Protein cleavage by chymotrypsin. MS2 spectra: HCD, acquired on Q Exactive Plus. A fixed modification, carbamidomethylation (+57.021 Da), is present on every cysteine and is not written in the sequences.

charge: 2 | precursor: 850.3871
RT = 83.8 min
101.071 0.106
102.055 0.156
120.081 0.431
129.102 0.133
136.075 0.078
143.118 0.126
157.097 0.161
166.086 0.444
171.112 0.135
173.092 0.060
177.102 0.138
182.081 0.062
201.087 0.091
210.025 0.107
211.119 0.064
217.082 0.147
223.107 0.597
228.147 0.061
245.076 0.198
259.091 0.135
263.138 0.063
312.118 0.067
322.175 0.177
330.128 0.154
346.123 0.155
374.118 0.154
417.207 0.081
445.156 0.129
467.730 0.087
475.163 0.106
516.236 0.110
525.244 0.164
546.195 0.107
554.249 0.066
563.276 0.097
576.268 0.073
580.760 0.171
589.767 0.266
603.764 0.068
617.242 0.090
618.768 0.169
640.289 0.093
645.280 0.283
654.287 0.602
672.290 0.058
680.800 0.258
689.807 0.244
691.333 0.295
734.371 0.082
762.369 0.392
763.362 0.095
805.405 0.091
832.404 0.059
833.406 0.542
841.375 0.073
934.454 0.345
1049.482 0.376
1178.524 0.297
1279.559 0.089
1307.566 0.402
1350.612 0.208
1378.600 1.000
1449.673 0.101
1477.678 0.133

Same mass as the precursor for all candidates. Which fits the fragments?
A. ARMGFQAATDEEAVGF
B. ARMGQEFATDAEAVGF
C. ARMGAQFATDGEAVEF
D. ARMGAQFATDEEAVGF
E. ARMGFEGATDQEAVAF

Which one? A, ARMGFQAATDEEAVGF.

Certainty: 0.99
Marked peaks: [(101.071, "imm(Q)"), (102.055, "imm(E)"), (120.081, "imm(F)"), (129.102, "internal VG-CO"), (143.118, "internal AV-CO"), (157.097, "internal VG"), (166.086, "y1"), (171.112, "internal AV"), (173.092, "internal AT"), (201.087, "internal EA"), (211.119, "b2-NH3"), (217.082, "internal TD"), (223.107, "y2"), (228.147, "b2"), (245.076, "internal DE"), (259.091, "internal EE"), (312.118, "internal EEA-H2O"), (322.175, "y3"), (330.128, "internal EEA"), (346.123, "internal TDE"), (374.118, "internal DEE"), (417.207, "b8²⁺"), (445.156, "internal DEEA"), (467.730, "b9²⁺"), (475.163, "internal TDEE"), (516.236, "b10-H2O²⁺"), (525.244, "b10²⁺"), (563.276, "b5"), (580.760, "b11-H2O²⁺"), (589.767, "b11²⁺"), (645.280, "b12-H2O²⁺"), (654.287, "b12²⁺"), (680.800, "b13-H2O²⁺"), (689.807, "b13²⁺"), (691.333, "b6"), (734.371, "a7"), (762.369, "b7"), (833.406, "b8"), (934.454, "b9"), (1049.482, "b10"), (1178.524, "b11"), (1307.566, "b12"), (1350.612, "a13"), (1378.600, "b13"), (1449.673, "a14"), (1477.678, "b14")]